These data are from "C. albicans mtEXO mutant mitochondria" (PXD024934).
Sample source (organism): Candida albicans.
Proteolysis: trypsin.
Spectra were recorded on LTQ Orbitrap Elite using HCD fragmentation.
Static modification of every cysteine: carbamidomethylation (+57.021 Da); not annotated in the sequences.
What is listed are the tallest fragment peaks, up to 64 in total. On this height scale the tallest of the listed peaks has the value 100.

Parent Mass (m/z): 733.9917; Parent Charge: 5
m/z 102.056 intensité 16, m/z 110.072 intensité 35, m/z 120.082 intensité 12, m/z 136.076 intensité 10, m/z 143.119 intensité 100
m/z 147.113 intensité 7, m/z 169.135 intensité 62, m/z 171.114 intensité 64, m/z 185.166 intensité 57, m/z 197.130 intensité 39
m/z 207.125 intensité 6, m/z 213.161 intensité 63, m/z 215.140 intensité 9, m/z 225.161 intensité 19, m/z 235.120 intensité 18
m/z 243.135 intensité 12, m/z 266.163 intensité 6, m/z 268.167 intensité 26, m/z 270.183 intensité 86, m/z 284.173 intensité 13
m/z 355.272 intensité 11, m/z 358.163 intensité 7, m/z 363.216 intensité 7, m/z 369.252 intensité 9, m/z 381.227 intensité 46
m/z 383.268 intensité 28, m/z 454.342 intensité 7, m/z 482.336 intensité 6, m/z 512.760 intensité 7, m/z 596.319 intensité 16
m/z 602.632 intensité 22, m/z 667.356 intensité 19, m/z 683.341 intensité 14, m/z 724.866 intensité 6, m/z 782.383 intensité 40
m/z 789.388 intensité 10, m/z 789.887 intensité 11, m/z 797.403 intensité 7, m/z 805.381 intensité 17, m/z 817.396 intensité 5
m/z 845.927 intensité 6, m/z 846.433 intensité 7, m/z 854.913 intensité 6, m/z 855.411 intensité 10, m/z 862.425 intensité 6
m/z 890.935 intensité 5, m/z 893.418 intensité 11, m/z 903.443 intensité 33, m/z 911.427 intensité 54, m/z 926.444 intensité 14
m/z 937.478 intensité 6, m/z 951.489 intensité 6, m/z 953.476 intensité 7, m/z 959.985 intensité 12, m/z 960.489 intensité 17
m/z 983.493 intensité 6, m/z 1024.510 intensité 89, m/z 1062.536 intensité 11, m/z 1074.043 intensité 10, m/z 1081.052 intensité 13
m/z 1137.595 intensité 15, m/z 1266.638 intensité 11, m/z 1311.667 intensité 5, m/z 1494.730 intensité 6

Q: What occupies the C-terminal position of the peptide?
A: Lysine, written K.

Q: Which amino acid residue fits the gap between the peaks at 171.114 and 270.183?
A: The distance between the peaks is 99.069, which fits the residue mass of valine (V), 99.068.

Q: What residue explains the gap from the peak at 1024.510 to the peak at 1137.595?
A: The separation is 113.085, consistent with leucine or isoleucine (L/I) at residue mass 113.084.

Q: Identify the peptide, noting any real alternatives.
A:
- GIVLVPVAFTSDHIETLHELDIEILEDATNPHK, 99%

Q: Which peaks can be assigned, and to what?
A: a2 143.119; y9 1024.510; b3 270.183; b2 171.114; int(IV) 213.161; int(VP-CO) 169.135; int(IV-CO) 185.166; y8 911.427; y3 381.227; y7 782.383; int(VP) 197.130; imm(H) 110.072; b4 383.268; int(PVA) 268.167; y6 667.356; int(PH) 235.120; y5 596.319; imm(E) 102.056; y10 1137.595; y2 284.173; imm(F) 120.082; int(IE) 243.135; y11 1266.638; a4 355.272; y8-H2O 893.418; int(TL) 215.140; y9 2+ 512.760; int(ELD) 358.163; y3-H2O 363.216; a5 454.342; y1 147.113; y2-H2O 266.163; b5 482.336; y16 2+ 937.478; int(PH-CO) 207.125